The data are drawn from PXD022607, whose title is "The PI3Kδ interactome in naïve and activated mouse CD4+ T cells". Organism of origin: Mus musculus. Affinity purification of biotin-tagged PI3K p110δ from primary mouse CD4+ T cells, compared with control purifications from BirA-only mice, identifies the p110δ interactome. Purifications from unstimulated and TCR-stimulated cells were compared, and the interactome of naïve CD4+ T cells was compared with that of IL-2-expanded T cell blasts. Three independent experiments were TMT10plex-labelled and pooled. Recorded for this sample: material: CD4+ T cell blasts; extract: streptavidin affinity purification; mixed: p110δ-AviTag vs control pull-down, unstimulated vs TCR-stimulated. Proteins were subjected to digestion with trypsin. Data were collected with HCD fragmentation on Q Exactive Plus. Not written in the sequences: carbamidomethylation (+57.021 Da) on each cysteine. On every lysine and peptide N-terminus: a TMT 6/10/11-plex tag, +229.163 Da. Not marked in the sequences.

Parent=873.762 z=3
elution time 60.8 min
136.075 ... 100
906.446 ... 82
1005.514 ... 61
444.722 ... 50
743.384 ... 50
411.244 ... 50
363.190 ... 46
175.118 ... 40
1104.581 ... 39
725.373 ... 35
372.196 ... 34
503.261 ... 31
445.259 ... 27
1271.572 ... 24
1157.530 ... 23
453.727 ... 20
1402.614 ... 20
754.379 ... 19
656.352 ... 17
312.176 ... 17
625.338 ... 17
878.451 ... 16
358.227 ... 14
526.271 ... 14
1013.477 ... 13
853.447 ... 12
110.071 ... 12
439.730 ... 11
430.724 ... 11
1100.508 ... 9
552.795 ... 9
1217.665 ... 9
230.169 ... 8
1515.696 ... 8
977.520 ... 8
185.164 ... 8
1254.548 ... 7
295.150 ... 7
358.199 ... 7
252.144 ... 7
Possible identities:
#1 QSPNSYVVIMNGSCVEVDVHR: 0.99
Chemical formula: C108[13C]4H180N31[15N]O36S2 | Cleavages seen: 19 of 20 | Protein match: Acetyl-CoA carboxylase 1 (Acaca, Q5SWU9) | Neutral mass: 2618.264 Da
Peak assignments:
| m/z | ion |
|---|---|
| 110.071 | immonium H |
| 136.075 | immonium Y |
| 175.118 | y1 |
| 230.169 | tag ion |
| 295.150 | y2-NH3 |
| 312.176 | y2 |
| 358.227 | b1 |
| 411.244 | y3 |
| 445.259 | b2 |
| 526.271 | y4 |
| 625.338 | y5 |
| 656.352 | b4 |
| 725.373 | b5-H2O |
| 743.384 | b5 |
| 754.379 | y6 |
| 853.447 | y7 |
| 878.451 | a6 |
| 906.446 | b6 |
| 977.520 | a7 |
| 1005.514 | b7 |
| 1013.477 | y8 |
| 1100.508 | y9 |
| 1104.581 | b8 |
| 1157.530 | y10 |
| 1217.665 | b9 |
| 1254.548 | y11-NH3 |
| 1271.572 | y11 |
| 1402.614 | y12 |
| 1515.696 | y13 |